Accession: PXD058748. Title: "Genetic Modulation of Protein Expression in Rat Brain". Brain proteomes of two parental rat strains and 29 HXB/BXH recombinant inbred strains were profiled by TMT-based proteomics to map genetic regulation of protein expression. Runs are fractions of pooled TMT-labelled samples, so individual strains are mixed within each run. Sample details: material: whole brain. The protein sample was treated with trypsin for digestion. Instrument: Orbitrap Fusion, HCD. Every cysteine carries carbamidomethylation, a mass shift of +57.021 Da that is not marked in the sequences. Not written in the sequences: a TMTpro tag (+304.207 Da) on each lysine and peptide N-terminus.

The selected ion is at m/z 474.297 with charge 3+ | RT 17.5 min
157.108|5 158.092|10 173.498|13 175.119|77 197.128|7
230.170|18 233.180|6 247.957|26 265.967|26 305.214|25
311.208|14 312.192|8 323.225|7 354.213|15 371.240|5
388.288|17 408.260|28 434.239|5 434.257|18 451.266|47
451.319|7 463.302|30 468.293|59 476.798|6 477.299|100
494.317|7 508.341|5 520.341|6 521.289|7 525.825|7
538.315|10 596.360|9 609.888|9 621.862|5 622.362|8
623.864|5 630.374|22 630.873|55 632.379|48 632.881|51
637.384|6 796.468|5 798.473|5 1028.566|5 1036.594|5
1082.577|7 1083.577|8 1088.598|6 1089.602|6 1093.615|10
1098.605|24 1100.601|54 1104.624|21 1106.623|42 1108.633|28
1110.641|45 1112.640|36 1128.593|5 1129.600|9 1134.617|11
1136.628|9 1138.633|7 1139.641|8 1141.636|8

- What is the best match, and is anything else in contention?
  ESKPPVR (99%)

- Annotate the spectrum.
  b3++ (477.30), y1+ (175.12), y4+ (468.29), y4-NH3+ (451.27), whole tag (305.21), b1+ (434.26), y3-NH3+ (354.21), y1-NH3+ (158.09), b4++ (525.83), y6++ (494.32), b2+ (521.29), y3+ (371.24), y1-H2O+ (157.11)

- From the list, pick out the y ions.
  y1, y3, y4 and y6.

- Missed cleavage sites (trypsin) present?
  Missed cleavages: none.

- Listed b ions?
  b1, b2, b3 and b4.